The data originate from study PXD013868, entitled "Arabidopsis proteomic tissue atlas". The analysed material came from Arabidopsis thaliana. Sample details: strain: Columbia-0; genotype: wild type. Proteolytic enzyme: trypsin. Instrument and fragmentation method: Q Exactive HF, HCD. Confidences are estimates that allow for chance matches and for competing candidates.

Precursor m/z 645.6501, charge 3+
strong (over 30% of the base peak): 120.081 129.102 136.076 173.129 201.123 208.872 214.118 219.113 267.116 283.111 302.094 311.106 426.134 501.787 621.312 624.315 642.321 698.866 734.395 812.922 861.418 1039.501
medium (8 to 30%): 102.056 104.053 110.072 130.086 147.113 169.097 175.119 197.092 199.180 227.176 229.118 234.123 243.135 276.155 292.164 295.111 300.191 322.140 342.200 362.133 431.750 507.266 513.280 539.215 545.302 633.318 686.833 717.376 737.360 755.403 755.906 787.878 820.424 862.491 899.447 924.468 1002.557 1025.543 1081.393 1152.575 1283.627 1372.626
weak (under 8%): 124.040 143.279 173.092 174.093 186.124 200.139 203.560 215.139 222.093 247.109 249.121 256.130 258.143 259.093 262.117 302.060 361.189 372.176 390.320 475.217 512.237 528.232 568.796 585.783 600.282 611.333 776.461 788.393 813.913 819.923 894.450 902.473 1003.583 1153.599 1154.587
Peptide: M[Oxidation]YDLIEEYKLNGQFR [near certain]
Modifications: oxidation on M1 | Matched intensity: 54% | Bonds covered: 12 of 14 | Measured neutral mass: 1933.928 Da | Stretches of unproven order: G12-F14
Labelled peaks:
175.12	y1 +R
507.27	y4 +GQF
621.31	y5 +N
734.40	y6 +L
862.49	y7 +K
431.75	y7++
1025.54	y8 +Y
513.28	y8++
1154.59	y9 +E
1283.63	y10 +E
642.32	y10++
698.87	y11++ +I
755.40	y12++ +L
812.92	y13++ +D
894.45	y14++ +Y
311.11	b2 +M[Oxidation]Y
426.13	b3 +D
539.22	b4 +L
717.38	y6-NH3
568.80	y9-H2O++
633.32	y10-H2O++
247.11	b2-CH4SO
362.13	b3-CH4SO
475.22	b4-CH4SO
283.11	a2
624.32	precursor-CH4SO+++
199.18	int LI-CO
201.12	int DL-CO
215.14	int IE-CO
227.18	int LI
229.12	int DL
243.14	int IE
259.09	int EE
292.16	int YK
342.20	int DLI
372.18	int IEE
102.06	imm(E)
104.05	imm(M)
120.08	imm(F)
136.08	imm(Y)
755.91	y12++ isotope
Further peaks fit a co-eluting peptide: VNFTTGYIDYDKLEEK/3 at m/z 645.65, with y1 147.11, b2 214.12, y2 276.16, b3 361.19, y7 924.47, y8 1039.50, y9 1152.58